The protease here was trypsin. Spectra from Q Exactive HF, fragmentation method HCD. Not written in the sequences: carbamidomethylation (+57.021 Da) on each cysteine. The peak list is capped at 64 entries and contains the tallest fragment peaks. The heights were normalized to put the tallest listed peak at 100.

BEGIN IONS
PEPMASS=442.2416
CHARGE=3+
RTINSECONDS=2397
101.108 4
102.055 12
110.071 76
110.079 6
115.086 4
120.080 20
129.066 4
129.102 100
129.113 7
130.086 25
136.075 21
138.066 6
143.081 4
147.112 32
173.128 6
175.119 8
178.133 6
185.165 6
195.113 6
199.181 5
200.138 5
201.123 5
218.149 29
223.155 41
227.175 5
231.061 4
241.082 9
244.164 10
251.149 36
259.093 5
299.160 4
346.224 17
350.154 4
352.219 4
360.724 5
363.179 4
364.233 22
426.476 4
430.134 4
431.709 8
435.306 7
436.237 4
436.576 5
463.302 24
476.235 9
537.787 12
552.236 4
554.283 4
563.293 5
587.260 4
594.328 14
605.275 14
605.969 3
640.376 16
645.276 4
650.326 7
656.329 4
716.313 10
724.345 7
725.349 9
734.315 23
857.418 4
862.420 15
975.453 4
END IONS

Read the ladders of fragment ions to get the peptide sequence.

From precursor m/z 442.2416 and charge 3+, the neutral mass comes to 1323.703 Da.

Take water plus a proton (19.018) as the start and read the y series from the C-terminus:
y1 147.112: +128.094 = K
y2 218.149: +71.037 = A
y4 476.235: +258.086 = perhaps E + E
y5 605.275: +129.040 = E
y6 734.315: +129.040 = E
y7 862.420: +128.105 = K
Remaining mass between the last y ion and MH+: 462.29 = an open gap

With a proton (1.007) as the starting point, the b ladder from the N-terminus reads:
b2 251.149: +250.142 = possibly H + L/I
b3 364.233: +113.084 = L/I
b4 463.302: +99.069 = V

From these steps alone: [250.142 Da]LVKEE[258.086 Da]AK. Any L could be I.

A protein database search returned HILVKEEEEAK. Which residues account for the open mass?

250.142 Da is HI, whose residues add up to 250.143.
258.086 Da is EE, whose residues add up to 258.085.
Total: 1323.703 Da calculated, 1323.703 Da from the precursor.

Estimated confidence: 0.99
Marked peaks: y1-18 = 129.102, imm(H) = 110.071, a2 = 223.155, b2 = 251.149, y1 = 147.112, y2 = 218.149, y1-17 = 130.086, b4 = 463.302, y6 = 734.315, b3 = 364.233, b3-18 = 346.224, y7 = 862.420, y5 = 605.275, y10(2+) = 594.328, y9(2+) = 537.787, imm(E) = 102.055, y6-18 = 716.313, y4 = 476.235, EE-18 internal = 241.082, y7(2+) = 431.709, a4 = 435.306, y2-17 = 201.123, y2-18 = 200.138, IL internal = 227.175, IL-28 internal = 199.181, EE internal = 259.093, b6(2+) = 360.724, prec-18(3+) = 436.237, b9(2+) = 554.283, y5-18 = 587.260, imm(K) = 101.108